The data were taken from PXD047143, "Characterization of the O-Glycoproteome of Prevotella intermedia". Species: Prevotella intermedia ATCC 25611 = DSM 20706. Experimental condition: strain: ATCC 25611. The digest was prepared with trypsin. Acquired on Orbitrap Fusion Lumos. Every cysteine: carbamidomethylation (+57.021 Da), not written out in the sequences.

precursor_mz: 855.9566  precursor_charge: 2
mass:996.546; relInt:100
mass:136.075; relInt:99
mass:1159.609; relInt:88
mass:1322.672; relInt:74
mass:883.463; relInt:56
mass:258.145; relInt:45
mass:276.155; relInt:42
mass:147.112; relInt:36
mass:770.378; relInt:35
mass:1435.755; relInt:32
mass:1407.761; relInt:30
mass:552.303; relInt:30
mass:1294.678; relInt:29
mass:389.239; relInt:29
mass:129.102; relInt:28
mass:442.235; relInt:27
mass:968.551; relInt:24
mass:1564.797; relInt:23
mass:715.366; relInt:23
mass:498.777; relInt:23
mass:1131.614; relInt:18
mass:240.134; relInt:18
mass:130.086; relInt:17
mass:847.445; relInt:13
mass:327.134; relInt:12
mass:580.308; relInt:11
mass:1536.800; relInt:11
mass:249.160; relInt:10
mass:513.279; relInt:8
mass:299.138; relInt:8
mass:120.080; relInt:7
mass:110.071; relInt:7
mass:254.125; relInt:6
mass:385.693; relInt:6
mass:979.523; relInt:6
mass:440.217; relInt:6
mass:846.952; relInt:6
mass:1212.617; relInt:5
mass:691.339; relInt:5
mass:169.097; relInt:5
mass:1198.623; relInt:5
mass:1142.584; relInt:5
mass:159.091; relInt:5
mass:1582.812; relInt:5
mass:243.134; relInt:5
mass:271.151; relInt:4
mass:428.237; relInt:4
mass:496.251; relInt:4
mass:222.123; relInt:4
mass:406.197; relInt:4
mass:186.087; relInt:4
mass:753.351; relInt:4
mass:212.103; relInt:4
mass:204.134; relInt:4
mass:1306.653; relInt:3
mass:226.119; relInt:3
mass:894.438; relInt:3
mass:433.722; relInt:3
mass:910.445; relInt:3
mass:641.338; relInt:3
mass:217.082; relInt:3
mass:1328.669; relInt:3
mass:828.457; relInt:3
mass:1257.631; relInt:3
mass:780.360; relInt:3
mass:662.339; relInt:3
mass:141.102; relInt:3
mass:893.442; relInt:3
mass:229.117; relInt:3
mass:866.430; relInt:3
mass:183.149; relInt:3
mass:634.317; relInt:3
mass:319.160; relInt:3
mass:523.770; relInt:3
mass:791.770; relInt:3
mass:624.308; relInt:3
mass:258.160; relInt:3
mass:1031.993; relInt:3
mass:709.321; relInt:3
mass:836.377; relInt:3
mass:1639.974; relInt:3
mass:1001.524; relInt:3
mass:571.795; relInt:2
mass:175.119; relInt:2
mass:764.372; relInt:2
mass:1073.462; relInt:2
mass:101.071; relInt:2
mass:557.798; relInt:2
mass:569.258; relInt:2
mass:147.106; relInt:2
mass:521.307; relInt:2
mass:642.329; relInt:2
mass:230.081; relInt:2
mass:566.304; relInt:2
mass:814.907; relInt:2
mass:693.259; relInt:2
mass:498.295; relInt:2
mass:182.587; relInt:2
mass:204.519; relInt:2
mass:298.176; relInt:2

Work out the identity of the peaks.
immonium Q 101.071, y1-H2O 129.102, y1-NH3 130.086, immonium Y 136.075, y1 147.112, int. LE 243.134, b2-NH3 254.125, y2-H2O 258.145, b2 271.151, y2 276.155, int. YY-CO 299.138, int. YY 327.134, b6^2 385.693, y3 389.239, int. YIE 406.197, b7-NH3^2 433.722, int. IYY 440.217, b7^2 442.235, b4-NH3 496.251, b8^2 498.777, b4 513.279, y4 552.303, int. YYIE 569.258, b9-NH3^2 571.795, b9^2 580.308, b5-NH3 624.308, b5 641.338, y5 715.366, b6-NH3 753.351, b6 770.378, y6 828.457, parent-H2O^2 846.952, parent-NH3^2 847.445, b7-NH3 866.430, b7 883.463, a8 968.551, b8-NH3 979.523, b8 996.546, a9 1131.614, b9-NH3 1142.584, b9 1159.609, a10 1294.678, b10 1322.672, a11 1407.761, b11 1435.755, a12 1536.800, b12 1564.797

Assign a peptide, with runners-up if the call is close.
1) NRLEQELIYYIEK, secure, 99%

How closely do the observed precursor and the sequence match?
Taking 855.9567 as the calculated m/z, the error equals -0.1 ppm.